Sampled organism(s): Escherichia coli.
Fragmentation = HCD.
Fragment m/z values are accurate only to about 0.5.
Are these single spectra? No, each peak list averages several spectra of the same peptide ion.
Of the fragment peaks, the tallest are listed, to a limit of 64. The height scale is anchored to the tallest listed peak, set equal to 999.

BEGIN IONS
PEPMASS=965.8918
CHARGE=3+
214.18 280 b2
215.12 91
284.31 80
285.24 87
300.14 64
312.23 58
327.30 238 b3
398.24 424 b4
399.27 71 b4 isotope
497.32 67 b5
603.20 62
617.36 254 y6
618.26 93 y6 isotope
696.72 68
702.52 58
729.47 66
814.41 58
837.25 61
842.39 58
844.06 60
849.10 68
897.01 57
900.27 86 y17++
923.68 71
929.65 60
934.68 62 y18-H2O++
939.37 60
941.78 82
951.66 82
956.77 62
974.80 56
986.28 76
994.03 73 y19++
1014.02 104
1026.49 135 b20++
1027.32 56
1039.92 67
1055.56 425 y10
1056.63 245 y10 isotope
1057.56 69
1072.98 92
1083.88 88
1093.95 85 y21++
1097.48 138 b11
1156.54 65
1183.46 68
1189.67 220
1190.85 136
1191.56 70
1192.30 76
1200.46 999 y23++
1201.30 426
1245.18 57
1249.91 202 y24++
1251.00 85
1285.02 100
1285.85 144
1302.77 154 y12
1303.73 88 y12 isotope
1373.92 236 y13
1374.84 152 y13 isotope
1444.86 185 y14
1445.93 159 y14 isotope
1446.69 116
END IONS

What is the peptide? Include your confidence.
{"NVIAVPDSLTSQLLAAL(+6)KPLIDQGGLSR": "confident, 99%"}

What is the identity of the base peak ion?
m/z 1200.46 corresponds to y23++, i.e. the last 23 residues (PDSLTSQLLAALKPLIDQGGLSR), charge 2+.

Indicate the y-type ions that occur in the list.
y6, y10, y12, y13, y14, y17, y19, y21, y23 and y24.

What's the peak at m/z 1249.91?
The peak at m/z 1249.91 is y24++: the last 24 residues (VPDSLTSQLLAALKPLIDQGGLSR), charge 2+.